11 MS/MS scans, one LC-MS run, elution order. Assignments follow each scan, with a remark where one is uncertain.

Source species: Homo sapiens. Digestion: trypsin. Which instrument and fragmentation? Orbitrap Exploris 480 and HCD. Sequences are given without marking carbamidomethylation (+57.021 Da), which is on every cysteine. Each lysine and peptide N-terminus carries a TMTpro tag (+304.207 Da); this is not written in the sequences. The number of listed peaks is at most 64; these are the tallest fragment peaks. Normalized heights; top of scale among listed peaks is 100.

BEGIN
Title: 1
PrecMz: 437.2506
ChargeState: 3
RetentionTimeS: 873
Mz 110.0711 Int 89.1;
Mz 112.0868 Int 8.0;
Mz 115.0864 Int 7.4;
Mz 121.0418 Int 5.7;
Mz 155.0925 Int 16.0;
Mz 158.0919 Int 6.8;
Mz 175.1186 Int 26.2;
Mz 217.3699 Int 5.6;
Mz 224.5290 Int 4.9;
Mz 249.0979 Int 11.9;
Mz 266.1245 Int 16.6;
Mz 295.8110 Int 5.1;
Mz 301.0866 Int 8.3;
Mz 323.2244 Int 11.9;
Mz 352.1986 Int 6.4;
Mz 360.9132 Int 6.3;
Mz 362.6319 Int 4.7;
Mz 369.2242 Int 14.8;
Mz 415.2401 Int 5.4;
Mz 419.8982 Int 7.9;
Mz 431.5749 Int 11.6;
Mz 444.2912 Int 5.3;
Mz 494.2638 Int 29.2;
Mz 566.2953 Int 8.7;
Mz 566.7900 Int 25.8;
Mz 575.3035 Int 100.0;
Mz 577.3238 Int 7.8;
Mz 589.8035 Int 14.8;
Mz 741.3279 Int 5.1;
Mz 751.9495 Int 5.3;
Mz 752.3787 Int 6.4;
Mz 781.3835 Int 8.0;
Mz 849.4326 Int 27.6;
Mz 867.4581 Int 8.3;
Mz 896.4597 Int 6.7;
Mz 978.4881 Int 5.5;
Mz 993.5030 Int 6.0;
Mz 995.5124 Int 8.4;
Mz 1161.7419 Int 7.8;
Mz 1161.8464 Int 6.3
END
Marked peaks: nothing assigned
Putative peptide: no reliable match
Observed mass: 1308.730 Da

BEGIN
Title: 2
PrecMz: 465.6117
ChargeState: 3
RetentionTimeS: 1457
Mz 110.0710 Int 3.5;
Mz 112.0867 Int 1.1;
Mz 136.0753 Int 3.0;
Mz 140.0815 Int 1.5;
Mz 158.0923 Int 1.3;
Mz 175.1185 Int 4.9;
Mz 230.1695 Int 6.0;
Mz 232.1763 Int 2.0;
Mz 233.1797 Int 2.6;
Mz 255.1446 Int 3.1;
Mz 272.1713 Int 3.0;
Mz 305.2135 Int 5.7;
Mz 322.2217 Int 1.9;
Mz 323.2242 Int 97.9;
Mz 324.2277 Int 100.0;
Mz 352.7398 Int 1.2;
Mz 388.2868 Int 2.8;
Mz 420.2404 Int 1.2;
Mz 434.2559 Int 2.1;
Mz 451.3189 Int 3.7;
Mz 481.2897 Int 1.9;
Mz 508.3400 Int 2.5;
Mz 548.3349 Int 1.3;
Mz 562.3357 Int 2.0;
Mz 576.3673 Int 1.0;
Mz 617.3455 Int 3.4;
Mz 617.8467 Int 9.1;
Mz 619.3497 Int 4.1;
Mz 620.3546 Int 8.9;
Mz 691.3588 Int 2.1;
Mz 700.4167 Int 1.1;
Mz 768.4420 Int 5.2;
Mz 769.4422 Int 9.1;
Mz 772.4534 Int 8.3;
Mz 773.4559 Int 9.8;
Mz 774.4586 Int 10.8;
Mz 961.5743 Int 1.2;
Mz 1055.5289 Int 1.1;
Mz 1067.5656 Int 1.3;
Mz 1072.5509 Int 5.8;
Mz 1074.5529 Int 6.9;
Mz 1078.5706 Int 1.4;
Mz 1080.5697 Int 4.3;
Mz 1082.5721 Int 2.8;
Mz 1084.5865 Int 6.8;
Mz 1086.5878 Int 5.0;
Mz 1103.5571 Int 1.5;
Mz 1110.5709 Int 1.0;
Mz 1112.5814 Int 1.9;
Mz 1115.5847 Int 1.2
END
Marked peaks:
mz,ion
175.1185,y1
272.1713,y2
352.7398,y3++
961.5743,y6
481.2897,y6++
434.2559,b1
691.3588,b4
562.3357,b5++
158.0923,y1-NH3
255.1446,y2-NH3
112.0867,R-NH3 immonium
305.2135,cleaved tag
Putative peptide: EAGEKPR
Posterior probability: 65%
Lower-ranked matches: none in contention
Observed mass: 1393.813 Da

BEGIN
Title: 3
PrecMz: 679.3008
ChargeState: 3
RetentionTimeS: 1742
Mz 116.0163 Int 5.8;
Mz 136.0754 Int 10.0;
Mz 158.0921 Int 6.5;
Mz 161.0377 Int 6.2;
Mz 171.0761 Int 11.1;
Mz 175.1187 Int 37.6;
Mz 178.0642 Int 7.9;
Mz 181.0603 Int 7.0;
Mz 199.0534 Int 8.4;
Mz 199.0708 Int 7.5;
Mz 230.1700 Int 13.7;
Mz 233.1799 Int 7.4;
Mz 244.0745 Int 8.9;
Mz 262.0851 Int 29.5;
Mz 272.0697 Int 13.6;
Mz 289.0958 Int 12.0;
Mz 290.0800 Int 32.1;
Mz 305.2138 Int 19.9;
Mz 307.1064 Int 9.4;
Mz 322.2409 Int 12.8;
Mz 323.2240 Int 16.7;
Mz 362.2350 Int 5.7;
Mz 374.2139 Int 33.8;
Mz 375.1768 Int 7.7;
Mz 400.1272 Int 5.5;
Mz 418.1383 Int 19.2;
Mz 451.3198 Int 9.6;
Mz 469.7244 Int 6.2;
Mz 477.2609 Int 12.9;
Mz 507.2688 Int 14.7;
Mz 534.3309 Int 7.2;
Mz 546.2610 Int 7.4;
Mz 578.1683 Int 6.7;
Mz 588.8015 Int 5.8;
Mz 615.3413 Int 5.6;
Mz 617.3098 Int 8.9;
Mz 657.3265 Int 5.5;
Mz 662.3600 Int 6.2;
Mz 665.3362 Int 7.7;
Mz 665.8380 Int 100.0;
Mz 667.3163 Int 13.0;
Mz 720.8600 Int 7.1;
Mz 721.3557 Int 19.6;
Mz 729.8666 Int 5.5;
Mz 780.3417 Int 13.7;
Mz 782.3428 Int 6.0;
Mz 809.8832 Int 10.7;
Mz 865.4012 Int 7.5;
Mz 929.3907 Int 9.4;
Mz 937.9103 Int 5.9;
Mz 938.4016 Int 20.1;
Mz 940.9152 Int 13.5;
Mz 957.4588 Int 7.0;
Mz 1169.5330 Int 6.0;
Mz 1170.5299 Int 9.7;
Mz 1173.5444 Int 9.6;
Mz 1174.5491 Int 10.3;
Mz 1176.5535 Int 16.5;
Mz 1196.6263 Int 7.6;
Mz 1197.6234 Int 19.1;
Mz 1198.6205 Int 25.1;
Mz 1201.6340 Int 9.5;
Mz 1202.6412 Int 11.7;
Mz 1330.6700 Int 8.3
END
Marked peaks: nothing assigned
Putative peptide: no peptide assigned
Observed mass: 2034.881 Da

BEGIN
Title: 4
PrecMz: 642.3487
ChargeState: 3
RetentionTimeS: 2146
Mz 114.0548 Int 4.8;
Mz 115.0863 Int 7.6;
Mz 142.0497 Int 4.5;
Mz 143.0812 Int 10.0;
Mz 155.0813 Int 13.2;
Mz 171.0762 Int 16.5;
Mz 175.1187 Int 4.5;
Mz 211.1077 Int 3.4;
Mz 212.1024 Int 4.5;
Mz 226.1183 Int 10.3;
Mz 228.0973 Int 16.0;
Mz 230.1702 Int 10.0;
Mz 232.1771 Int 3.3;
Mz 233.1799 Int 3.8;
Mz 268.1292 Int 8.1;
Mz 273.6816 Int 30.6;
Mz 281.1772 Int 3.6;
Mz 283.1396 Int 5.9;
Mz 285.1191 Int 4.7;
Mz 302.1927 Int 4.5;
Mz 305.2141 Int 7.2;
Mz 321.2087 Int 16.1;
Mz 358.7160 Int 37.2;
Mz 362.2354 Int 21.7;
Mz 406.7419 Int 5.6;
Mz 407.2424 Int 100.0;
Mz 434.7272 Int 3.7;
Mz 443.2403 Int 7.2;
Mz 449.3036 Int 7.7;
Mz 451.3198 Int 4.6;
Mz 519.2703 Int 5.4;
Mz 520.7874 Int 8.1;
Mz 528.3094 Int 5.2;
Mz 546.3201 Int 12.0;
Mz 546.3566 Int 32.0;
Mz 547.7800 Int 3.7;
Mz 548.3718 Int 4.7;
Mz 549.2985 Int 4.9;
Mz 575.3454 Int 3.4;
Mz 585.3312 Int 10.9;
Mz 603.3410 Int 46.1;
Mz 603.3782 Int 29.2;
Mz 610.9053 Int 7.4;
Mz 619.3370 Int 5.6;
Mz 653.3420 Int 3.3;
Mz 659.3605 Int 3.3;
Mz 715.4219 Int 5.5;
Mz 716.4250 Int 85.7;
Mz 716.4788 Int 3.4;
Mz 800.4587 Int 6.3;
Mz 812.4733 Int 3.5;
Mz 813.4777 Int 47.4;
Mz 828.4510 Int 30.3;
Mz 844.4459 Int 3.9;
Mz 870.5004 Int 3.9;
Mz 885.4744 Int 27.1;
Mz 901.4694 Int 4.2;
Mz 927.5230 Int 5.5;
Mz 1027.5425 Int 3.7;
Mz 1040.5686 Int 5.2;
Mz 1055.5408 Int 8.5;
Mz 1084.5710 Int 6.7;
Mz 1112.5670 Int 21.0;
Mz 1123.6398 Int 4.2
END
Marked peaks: nothing assigned
Putative peptide: none found
Observed mass: 1924.024 Da

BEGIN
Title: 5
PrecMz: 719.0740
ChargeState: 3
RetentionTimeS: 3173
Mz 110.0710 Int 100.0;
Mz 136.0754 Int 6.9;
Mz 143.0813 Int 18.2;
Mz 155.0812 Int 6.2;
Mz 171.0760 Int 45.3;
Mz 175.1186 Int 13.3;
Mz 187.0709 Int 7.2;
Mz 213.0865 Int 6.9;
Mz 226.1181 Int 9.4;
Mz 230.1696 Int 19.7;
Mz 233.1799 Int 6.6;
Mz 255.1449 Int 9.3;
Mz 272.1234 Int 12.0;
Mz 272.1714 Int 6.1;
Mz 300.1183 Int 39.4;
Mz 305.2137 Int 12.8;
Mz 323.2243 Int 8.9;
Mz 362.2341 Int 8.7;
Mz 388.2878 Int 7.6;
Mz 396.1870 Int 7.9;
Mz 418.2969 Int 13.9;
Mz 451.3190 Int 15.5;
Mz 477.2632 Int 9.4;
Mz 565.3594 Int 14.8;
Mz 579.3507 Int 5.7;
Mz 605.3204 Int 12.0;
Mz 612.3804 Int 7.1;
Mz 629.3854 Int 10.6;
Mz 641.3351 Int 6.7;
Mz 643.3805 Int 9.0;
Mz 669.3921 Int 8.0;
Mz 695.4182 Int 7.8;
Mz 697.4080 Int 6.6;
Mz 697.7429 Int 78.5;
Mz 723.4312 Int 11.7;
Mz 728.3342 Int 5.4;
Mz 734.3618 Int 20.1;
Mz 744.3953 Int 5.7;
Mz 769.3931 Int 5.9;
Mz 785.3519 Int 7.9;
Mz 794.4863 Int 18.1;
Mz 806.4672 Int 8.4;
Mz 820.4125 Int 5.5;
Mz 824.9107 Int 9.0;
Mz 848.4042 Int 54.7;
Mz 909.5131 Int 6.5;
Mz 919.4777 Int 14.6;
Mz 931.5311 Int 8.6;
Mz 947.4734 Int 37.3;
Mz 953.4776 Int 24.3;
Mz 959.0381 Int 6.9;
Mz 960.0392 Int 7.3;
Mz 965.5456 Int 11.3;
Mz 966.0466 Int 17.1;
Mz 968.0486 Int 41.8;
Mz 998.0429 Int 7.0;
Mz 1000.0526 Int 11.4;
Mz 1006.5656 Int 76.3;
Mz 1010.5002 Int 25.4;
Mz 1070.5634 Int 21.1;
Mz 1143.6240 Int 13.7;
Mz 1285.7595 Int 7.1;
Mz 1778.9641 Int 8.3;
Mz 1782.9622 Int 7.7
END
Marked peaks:
mz,ion
451.3190,y1
565.3594,y2
723.4312,y4
579.3507,b8++
1285.7595,b9
643.3805,b9++
806.4672,y5-CH4SO
744.3953,b4-NH3
697.7429,parent-CH4SO+++
305.2137,cleaved tag
Putative peptide: EGRNIIGLQM(ox)GTNK
Posterior probability: 65%
Lower-ranked matches: none in contention
Observed mass: 2154.200 Da

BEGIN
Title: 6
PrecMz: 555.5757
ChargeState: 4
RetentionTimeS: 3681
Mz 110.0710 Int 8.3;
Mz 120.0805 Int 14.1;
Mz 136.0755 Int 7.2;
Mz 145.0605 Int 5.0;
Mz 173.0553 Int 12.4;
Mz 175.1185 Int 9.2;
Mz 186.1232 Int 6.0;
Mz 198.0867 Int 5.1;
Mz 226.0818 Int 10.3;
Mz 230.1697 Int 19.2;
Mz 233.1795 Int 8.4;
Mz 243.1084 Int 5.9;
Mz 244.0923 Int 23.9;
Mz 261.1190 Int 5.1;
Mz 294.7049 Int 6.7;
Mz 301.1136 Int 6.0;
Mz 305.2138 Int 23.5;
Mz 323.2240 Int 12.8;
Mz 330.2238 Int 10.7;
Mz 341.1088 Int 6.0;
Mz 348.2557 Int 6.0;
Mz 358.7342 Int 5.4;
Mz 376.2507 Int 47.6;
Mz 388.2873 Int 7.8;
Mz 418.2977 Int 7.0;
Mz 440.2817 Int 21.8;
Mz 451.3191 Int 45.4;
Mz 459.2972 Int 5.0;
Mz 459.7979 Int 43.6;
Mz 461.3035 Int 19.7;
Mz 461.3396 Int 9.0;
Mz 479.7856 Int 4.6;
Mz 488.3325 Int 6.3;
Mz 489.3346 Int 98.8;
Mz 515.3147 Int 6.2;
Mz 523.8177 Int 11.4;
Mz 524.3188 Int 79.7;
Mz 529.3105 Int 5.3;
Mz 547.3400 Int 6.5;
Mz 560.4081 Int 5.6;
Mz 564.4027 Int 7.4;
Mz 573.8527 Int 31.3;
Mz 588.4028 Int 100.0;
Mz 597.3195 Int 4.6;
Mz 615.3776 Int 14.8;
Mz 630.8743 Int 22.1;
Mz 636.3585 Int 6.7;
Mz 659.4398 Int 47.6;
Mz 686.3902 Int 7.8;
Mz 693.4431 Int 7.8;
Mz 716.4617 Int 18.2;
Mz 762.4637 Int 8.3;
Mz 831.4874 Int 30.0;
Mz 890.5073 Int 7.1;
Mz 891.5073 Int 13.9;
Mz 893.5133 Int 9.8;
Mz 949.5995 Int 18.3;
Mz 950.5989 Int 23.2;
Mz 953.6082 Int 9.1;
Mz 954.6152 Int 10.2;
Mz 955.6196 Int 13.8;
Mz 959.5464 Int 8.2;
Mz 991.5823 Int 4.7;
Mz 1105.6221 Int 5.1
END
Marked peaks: nothing assigned
Putative peptide: no reliable match
Observed mass: 2218.274 Da

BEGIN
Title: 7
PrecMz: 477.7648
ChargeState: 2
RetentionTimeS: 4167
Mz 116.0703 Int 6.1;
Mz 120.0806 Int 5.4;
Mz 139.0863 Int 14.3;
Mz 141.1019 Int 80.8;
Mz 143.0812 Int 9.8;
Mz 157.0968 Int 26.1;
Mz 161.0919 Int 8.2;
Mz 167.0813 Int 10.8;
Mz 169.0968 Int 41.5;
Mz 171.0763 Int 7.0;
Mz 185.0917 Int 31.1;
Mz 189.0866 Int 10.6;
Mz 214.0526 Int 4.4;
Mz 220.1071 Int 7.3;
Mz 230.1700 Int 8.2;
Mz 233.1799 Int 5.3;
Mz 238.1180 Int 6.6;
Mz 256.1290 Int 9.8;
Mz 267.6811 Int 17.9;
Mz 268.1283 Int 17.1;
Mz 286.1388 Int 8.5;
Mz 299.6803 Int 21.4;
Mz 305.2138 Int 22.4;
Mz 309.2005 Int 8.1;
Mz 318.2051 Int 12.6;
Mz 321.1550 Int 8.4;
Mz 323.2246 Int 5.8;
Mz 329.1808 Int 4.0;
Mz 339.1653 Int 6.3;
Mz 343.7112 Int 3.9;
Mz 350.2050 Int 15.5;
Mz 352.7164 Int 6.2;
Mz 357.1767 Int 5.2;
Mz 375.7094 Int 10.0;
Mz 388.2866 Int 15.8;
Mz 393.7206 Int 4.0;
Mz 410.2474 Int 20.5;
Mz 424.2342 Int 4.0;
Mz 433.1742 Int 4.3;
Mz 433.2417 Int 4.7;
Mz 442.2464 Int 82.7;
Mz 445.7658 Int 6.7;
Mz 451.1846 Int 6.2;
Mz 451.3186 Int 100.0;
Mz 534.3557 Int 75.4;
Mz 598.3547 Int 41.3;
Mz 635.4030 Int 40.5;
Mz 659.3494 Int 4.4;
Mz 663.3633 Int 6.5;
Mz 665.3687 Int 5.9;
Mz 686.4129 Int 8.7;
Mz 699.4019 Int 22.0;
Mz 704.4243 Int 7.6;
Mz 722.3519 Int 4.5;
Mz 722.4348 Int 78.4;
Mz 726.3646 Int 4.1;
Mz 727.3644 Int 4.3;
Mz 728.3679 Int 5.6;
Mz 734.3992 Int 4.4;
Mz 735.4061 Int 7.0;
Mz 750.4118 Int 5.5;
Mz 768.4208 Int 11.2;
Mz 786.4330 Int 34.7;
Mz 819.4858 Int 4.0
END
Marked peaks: nothing assigned
Putative peptide: unknown
Observed mass: 953.515 Da

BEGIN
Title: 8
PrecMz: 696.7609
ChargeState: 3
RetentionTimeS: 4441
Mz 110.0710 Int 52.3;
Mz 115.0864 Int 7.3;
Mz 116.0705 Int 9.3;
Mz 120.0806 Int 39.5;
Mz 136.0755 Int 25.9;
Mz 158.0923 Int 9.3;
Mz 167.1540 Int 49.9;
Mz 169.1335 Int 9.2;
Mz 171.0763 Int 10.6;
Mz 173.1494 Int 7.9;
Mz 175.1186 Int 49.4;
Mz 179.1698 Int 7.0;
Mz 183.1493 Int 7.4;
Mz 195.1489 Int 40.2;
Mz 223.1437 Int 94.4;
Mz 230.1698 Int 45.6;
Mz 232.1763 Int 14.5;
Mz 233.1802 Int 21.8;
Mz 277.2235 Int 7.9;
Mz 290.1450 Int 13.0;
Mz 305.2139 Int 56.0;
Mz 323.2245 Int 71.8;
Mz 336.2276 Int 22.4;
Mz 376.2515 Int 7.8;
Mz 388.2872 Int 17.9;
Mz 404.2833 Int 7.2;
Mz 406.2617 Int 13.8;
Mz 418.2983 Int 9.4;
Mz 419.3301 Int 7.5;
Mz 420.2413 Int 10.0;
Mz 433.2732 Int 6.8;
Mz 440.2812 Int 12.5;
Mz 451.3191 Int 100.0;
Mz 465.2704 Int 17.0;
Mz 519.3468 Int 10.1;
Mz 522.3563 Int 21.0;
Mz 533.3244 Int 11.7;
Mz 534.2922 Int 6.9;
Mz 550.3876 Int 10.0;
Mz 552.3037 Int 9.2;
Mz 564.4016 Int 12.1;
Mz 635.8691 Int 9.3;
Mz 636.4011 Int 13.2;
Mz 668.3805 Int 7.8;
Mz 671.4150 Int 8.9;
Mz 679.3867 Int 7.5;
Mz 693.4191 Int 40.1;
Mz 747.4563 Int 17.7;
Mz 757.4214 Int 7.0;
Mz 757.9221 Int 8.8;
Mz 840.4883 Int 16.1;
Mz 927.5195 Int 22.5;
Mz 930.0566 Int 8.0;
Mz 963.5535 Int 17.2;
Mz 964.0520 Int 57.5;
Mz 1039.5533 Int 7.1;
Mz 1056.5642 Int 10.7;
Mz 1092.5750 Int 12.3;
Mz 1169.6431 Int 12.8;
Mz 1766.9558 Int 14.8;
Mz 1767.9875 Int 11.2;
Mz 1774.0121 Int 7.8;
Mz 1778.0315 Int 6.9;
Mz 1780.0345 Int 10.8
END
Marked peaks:
mz,ion
451.3191,y1
564.4016,y2
671.4150,y6++
406.2617,b1
519.3468,b2
747.4563,b4
1092.5750,b7
305.2139,cleaved tag
Putative peptide: TLLDTEDKLK
Posterior probability: 85%
Lower-ranked matches: none in contention
Chemical formula: C75[13C]21H165N15[15N]6O28 | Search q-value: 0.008 | Observed mass: 2087.261 Da

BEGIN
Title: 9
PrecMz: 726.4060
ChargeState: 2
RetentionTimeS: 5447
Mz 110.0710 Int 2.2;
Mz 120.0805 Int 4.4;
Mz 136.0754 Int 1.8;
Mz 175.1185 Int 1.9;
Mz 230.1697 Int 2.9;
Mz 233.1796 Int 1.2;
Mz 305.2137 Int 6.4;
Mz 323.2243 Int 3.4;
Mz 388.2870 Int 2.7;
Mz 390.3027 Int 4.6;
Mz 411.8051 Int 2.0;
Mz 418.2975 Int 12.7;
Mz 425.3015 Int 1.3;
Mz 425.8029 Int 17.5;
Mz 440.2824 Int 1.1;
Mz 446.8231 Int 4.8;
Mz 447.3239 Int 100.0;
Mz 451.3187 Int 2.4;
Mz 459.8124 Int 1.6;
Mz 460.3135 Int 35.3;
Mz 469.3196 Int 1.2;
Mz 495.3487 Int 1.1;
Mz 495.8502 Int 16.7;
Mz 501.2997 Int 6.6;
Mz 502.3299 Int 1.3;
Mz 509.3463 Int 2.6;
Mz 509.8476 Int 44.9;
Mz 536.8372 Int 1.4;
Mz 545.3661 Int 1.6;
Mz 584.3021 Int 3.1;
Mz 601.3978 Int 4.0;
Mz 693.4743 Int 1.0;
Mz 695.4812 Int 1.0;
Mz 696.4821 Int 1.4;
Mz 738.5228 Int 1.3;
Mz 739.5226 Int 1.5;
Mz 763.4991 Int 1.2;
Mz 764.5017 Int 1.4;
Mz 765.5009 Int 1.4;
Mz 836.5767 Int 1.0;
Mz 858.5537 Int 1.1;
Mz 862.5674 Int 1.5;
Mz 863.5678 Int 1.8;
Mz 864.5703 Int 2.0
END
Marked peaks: nothing assigned
Putative peptide: unassigned
Observed mass: 1450.797 Da

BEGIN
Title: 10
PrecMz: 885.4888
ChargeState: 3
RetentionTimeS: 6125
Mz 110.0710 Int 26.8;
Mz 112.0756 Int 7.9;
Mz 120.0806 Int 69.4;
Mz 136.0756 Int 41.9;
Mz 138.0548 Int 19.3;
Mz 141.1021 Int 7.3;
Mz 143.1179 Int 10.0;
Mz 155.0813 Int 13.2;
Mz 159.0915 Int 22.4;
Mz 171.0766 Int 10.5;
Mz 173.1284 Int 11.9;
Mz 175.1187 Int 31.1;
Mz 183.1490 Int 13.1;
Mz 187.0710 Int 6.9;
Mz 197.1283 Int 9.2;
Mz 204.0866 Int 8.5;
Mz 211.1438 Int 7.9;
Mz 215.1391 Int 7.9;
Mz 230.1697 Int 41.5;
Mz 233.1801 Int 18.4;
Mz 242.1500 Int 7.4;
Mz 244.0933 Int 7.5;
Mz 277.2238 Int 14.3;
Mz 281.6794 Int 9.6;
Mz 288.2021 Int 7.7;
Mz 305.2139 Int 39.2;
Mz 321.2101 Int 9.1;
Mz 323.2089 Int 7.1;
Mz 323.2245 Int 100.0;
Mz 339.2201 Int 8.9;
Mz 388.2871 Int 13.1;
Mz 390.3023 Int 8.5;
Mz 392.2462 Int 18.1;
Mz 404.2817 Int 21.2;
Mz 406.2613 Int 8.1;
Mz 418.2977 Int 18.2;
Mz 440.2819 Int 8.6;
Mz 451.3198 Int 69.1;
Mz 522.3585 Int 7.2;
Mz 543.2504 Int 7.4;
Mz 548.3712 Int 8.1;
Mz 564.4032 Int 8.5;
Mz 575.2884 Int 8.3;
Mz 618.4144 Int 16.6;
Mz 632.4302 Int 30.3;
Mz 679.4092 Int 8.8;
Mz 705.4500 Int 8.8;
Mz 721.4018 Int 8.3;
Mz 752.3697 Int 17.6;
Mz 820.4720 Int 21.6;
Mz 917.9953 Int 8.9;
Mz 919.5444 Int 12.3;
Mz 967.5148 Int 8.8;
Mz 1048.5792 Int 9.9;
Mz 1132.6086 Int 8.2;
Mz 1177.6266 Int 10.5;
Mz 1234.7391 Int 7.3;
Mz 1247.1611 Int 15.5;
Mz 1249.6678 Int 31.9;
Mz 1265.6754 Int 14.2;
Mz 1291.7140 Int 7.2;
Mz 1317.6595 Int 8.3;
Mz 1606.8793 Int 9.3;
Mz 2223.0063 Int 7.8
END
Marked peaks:
mz,ion
175.1187,y1
575.2884,y5
1265.6754,y8
1606.8793,y11
917.9953,y13++
392.2462,b1
618.4144,b3
705.4500,b4
820.4720,b5
919.5444,b6
1048.5792,b7
1177.6266,b8
305.2139,cleaved tag
Putative peptide: SLLSDVEELVEKENQASR
Posterior probability: 90%
Lower-ranked matches: none in contention
Chemical formula: C101[13C]14H194N26[15N]4O40 | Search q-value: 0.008 | Observed mass: 2653.445 Da

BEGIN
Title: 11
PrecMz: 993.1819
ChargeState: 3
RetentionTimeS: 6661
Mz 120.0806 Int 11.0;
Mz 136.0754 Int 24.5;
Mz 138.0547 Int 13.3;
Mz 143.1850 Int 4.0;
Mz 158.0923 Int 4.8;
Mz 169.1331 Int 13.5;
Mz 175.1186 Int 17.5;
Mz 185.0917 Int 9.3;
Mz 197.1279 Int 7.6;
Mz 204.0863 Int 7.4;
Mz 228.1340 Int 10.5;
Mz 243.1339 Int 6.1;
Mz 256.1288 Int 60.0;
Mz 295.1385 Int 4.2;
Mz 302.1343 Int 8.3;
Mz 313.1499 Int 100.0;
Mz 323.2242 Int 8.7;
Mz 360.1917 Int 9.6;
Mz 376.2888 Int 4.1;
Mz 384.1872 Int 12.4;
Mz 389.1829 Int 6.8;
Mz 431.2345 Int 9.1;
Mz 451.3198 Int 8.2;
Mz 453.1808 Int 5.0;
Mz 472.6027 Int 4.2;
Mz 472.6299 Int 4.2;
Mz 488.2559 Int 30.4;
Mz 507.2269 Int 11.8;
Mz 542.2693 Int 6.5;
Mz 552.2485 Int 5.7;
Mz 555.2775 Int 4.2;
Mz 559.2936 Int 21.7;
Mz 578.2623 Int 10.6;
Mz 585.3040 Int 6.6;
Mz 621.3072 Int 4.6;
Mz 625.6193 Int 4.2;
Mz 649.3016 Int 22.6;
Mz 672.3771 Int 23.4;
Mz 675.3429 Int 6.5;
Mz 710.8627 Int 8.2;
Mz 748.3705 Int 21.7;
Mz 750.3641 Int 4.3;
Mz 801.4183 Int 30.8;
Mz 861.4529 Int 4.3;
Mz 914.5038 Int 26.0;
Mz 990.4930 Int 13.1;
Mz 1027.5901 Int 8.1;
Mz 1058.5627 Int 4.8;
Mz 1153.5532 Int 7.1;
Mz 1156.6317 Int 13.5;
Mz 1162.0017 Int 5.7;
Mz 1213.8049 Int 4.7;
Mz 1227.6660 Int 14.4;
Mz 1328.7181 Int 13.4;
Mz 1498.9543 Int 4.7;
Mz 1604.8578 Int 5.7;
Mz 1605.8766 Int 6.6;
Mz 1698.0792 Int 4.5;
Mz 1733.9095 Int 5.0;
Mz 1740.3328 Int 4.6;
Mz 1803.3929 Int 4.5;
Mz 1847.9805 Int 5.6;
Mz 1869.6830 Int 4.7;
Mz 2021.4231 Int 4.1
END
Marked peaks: nothing assigned
Putative peptide: not identified
Observed mass: 2976.524 Da